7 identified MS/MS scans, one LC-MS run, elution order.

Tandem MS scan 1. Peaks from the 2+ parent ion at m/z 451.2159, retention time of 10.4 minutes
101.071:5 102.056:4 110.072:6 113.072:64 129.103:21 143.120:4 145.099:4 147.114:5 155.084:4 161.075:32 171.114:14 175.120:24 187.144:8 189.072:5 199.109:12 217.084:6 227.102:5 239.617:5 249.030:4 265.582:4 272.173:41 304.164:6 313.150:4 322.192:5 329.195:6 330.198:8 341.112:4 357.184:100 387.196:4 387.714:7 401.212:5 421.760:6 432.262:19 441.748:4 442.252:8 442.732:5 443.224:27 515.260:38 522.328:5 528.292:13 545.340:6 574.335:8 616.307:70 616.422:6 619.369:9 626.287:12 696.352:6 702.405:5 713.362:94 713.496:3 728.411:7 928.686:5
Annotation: y1 +R at 175.120 | y2 +P at 272.173 | y3 +E at 401.212 | y4 +N at 515.260 | y5 +T at 616.307 | y6 +P at 713.362 | y6²⁺ at 357.184 | b2 +GM at 189.072 | a2 at 161.075 | int PT-CO at 171.114 | int PT at 199.109 | int EP at 227.102 | int PTN at 313.150 | imm E at 102.056
Peptide call: GMPTNEPR
Reliability: 99%
Other contenders: none in contention
Calculated mass: 900.4124 Da; From protein: Glycoside hydrolase (C3Y92_03760, A0A4P6HIN9); Neutral mass: 900.417 Da

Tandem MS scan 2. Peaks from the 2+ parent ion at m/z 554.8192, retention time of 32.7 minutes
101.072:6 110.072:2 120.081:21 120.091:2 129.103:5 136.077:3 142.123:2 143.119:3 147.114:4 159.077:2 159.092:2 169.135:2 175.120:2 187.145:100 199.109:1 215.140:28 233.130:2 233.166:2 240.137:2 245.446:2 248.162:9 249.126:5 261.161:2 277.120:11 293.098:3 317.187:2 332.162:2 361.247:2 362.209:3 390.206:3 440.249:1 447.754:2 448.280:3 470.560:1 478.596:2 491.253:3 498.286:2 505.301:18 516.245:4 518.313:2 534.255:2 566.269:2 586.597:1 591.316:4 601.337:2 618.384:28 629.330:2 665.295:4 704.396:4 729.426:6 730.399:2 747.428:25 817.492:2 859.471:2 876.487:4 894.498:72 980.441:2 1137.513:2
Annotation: y1 +K at 147.114 | y2 +T at 248.162 | y3 +I at 361.247 | y4 +S at 448.280 | y5 +G at 505.301 | y6 +I at 618.384 | y7 +E at 747.428 | y8 +F at 894.498 | y8²⁺ at 447.754 | b2 +TL at 215.140 | b3 +F at 362.209 | b4 +E at 491.253 | y1-H2O at 129.103 | y7-H2O at 729.426 | y7-NH3 at 730.399 | y8-H2O at 876.487 | a2 at 187.145 | int LF-CO at 233.166 | int FE-CO at 249.126 | int LF at 261.161 | int FE at 277.120 | int LFE at 390.206 | imm F at 120.081
Peptide call: TLFEIGSITK
Reliability: 99%
Other contenders: none in contention
Calculated mass: 1107.6176 Da; From protein: Serine hydrolase (C3Y92_13620, A0A4P6HN78); Neutral mass: 1107.624 Da

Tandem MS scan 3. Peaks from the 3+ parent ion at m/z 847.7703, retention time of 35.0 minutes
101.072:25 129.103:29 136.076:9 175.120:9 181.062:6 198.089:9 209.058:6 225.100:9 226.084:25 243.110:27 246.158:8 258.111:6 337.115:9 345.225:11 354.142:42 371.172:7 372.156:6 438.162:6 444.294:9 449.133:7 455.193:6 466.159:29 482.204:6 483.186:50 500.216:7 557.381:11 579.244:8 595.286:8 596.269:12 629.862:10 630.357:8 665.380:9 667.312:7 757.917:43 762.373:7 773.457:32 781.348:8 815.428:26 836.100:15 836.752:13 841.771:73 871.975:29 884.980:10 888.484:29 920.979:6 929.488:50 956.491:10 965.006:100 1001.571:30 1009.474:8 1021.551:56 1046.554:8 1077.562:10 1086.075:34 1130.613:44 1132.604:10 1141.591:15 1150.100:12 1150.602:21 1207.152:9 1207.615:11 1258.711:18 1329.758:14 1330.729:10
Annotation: y1 +R at 175.120 | y2 +A at 246.158 | y3 +V at 345.225 | y4 +V at 444.294 | y5 +L at 557.381 | y7 +SE at 773.457 | y8 +D at 888.484 | y9 +L at 1001.571 | y10 +E at 1130.613 | y11 +K at 1258.711 | y11²⁺ at 629.862 | y12 +A at 1329.758 | y12²⁺ at 665.380 | y14²⁺ +GQ at 757.917 | y15²⁺ +D at 815.428 | y16²⁺ +I at 871.975 | y17²⁺ +D at 929.488 | y18²⁺ +A at 965.006 | y19²⁺ +L at 1021.551 | y20²⁺ +E at 1086.075 | y21²⁺ +Q at 1150.100 | b2 +QN at 243.110 | b3 +Q at 371.172 | b4 +E at 500.216 | y17-NH3²⁺ at 920.979 | y18-NH3²⁺ at 956.491 | y20-NH3²⁺ at 1077.562 | y21-NH3²⁺ at 1141.591 | b2-H2O at 225.100 | b2-NH3 at 226.084 | b3-NH3 at 354.142 | b4-H2O at 482.204 | b4-NH3 at 483.186 | b5-H2O at 595.286 | b5-NH3 at 596.269 | b6-NH3 at 667.312 | b7-H2O at 781.348 | b9-H2O at 1009.474 | a1 at 101.072 | prec-H2O³⁺ at 841.771 | int QE at 258.111 | int NQE at 372.156 | y21²⁺+i at 1150.602
Peptide call: QNQELADIDGQAKELDSELVVAR
Reliability: 99%
Other contenders: none in contention
Calculated mass: 2540.2718 Da; From protein: Uncharacterized protein (C3Y92_08095, A0A4V0YQR2); Neutral mass: 2540.289 Da

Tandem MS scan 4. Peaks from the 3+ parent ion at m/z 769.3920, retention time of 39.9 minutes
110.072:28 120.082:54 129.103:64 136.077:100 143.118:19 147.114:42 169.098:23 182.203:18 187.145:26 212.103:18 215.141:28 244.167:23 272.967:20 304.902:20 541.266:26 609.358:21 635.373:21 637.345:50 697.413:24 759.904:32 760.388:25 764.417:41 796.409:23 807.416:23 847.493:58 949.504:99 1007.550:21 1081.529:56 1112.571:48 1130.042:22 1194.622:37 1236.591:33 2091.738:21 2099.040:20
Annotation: y1 +K at 147.114 | y5 at 635.373 | y6 +E at 764.417 | y8 +GQ at 949.504 | y9 +Y at 1112.571 | b5 at 637.345 | b9 at 1081.529 | b9²⁺ at 541.266 | b10 +L at 1194.622 | y1-H2O at 129.103 | a5 at 609.358 | imm H at 110.072 | imm F at 120.082 | imm Y at 136.077
Peptide call: VWTHLPMTDLYGQEEFLVK
Reliability: 90%
Other contenders: none in contention
Calculated mass: 2305.1453 Da; From protein: Helicase (C3Y92_03985, A0A4P6HH53); Neutral mass: 2305.154 Da

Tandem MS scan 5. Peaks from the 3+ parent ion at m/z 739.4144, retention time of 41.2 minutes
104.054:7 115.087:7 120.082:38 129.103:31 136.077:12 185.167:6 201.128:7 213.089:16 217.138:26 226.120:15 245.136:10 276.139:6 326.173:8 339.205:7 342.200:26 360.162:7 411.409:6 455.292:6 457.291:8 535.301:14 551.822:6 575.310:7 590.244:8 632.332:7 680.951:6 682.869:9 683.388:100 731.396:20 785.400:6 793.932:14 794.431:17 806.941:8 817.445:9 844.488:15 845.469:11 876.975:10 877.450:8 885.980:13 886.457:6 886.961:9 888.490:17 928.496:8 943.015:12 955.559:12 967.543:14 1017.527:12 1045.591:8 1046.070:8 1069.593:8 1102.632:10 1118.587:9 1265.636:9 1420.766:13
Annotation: y4 at 457.291 | y6 +PE at 683.388 | y6²⁺ at 342.200 | y9 +GNL at 967.543 | y14²⁺ at 793.932 | b8 at 955.559 | b9 +F at 1102.632 | b9²⁺ at 551.822 | b12 +FGN at 1420.766 | y1-H2O at 129.103 | y14-NH3²⁺ at 785.400 | b14-H2O²⁺ at 806.941 | int PLD at 326.173 | int QPL at 339.205 | imm F at 120.082 | y14²⁺+i at 794.431
Peptide call: KILFQPLDFFGNLPEGRPK
Reliability: 90%
Other contenders: none in contention
Calculated mass: 2215.2154 Da; From protein: Yip1 domain-containing protein (C3Y92_18430, A0A4P6HQN7); Neutral mass: 2215.221 Da
Looks chimeric with: MLYLDKVNPADRPGVTIPQLVDDLAAK, 4+, precursor 738.90. Ions: y6 at 632.332 | y7 at 731.396 | y8 at 844.488 | y10 at 1069.593

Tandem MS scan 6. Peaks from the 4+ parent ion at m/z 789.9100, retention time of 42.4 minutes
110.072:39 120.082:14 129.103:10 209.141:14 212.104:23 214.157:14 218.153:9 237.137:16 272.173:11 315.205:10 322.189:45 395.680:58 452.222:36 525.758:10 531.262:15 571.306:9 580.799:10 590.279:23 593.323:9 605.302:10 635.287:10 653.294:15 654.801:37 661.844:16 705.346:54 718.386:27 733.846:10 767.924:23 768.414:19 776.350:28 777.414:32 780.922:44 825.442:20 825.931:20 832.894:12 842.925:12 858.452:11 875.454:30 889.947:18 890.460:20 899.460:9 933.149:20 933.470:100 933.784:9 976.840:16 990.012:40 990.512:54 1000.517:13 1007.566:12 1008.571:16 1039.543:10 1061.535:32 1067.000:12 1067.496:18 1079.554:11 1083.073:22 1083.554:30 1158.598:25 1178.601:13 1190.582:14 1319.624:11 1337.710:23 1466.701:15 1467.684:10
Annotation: y2 +FR at 322.189 | y4 +RD at 593.323 | y10²⁺ at 605.302 | y11²⁺ +I at 661.844 | y12²⁺ +L at 718.386 | y13²⁺ +V at 767.924 | y14²⁺ +D at 825.442 | y15²⁺ +E at 889.947 | y16²⁺ +S at 933.470 | y17²⁺ +L at 990.012 | y18²⁺ +V at 1039.543 | y19²⁺ +S at 1083.073 | b12 at 1178.601 | b3-H2O at 212.104 | b11-H2O at 1061.535 | b11-H2O²⁺ at 531.262 | b12-H2O²⁺ at 580.799 | imm H at 110.072 | imm F at 120.082 | y17²⁺+i at 990.512
Peptide call: ASAIQGNHNVSVLSEDVLIATLSEDRDFR
Reliability: 90%
Other contenders: none in contention
Calculated mass: 3155.5847 Da; From protein: DNA-directed RNA polymerase subunit alpha (rpoA, A0A4P6HMG9); Neutral mass: 3155.611 Da

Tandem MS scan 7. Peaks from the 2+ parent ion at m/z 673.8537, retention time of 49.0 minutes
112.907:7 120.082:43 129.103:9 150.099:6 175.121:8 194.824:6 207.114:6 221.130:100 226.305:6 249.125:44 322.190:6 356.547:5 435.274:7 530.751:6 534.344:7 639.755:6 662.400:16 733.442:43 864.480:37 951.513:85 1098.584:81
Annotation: y1 +R at 175.121 | y2 +F at 322.190 | y3 +I at 435.274 | y4 +V at 534.344 | y5 +Q at 662.400 | y6 +A at 733.442 | y7 +M at 864.480 | y8 +S at 951.513 | y9 +F at 1098.584 | b2 +TF at 249.125 | a2 at 221.130 | imm F at 120.082
Peptide call: TFFSMAQVIFR
Reliability: 99%
Other contenders: none in contention
Calculated mass: 1345.6853 Da; From protein: XRE family transcriptional regulator (C3Y92_15735, A0A4P6I3W7); Neutral mass: 1345.693 Da

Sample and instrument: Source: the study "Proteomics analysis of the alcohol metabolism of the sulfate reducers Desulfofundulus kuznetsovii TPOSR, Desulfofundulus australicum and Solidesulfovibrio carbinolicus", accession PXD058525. Sample details: material: cells; genotype: wild type; treatment: electron donor: methanol; dose: 20 mM; medium: sulfate basal medium with cobalt and vitamin B12; time: mid-exponential phase. The proteins underwent trypsin digestion. Acquisition details: instrument Orbitrap Exploris 480, fragmentation HCD.